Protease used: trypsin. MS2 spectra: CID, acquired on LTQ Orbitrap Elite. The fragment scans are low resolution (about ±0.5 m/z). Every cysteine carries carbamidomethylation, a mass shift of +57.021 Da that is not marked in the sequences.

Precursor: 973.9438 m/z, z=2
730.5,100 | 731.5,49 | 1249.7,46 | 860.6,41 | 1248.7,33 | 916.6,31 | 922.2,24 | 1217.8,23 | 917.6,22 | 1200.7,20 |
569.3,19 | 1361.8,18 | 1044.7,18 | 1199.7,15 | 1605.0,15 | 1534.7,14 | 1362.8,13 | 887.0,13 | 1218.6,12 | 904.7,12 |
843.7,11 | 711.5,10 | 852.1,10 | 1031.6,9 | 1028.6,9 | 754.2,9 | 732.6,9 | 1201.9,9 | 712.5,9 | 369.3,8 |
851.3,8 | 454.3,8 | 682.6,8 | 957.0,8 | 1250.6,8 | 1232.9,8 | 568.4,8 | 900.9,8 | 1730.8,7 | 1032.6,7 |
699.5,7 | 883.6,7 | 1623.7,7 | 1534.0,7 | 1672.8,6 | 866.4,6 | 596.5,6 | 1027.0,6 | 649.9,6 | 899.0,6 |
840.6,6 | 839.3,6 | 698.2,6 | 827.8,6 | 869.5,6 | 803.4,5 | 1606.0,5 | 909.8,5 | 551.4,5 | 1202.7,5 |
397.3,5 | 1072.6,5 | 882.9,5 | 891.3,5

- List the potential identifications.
  QGDIGDIGFQGEPGWDGAK
Confidence: very high, 99%

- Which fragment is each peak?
  * 397.3 = b4-NH3
* 454.3 = b5-NH3
* 568.4 = b6-H2O
* 569.3 = b6-NH3
* 596.5 = y11^2
* 682.6 = b7-NH3
* 699.5 = b7
* 730.5 = y7
* 731.5 = y7 iso1
* 916.6 = y9
* 917.6 = y9 iso1
* 1031.6 = b10
* 1032.6 = b10 iso1
* 1044.7 = y10
* 1199.7 = b12-H2O
* 1200.7 = b12-NH3
* 1201.9 = b12-NH3 iso1
* 1217.8 = b12
* 1218.6 = b12 iso1
* 1248.7 = y12
* 1361.8 = y13
* 1362.8 = y13 iso1
* 1534.0 = y15
* 1672.8 = b16

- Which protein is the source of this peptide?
  Viking, isoform A (vkg, Q9VMV5), residues 1352 to 1370.

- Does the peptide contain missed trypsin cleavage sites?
  Count: 0.

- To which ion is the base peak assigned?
  mz=730.5; ion=y7; description=the last 7 residues (PGWDGAK), charge 1+